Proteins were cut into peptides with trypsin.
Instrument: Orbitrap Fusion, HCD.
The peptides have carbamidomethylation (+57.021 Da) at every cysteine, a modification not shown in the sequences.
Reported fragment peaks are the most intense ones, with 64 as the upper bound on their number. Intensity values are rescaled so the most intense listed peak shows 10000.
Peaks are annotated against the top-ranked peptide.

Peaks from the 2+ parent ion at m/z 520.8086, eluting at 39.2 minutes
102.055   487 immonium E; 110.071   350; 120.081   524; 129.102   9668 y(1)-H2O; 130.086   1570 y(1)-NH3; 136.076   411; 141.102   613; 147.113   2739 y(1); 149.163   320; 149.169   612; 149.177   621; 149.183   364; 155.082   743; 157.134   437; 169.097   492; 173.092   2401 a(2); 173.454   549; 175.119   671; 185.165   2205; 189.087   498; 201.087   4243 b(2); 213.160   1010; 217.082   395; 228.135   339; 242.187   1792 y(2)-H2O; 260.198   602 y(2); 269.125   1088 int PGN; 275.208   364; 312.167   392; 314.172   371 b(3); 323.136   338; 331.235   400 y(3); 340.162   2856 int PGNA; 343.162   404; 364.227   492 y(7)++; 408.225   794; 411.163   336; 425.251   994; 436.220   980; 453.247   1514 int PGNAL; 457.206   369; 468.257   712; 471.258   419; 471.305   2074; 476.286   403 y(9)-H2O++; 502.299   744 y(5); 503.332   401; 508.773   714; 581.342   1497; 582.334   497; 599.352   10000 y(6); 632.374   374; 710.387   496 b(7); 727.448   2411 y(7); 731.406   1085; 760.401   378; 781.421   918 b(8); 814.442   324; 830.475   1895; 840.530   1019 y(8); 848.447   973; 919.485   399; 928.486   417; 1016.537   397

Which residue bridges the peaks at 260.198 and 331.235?
Between the peaks lies a gap of 71.037, matching alanine (A), for which the residue mass is 71.037.

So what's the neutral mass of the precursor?
Mass (neutral) 1039.603 Da, computed as (m/z − 1.00728) × 2.

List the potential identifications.
AEIKPGNALK (confident)

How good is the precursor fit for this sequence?
Calculation gives m/z 520.8086, hence an error of +0.1 ppm.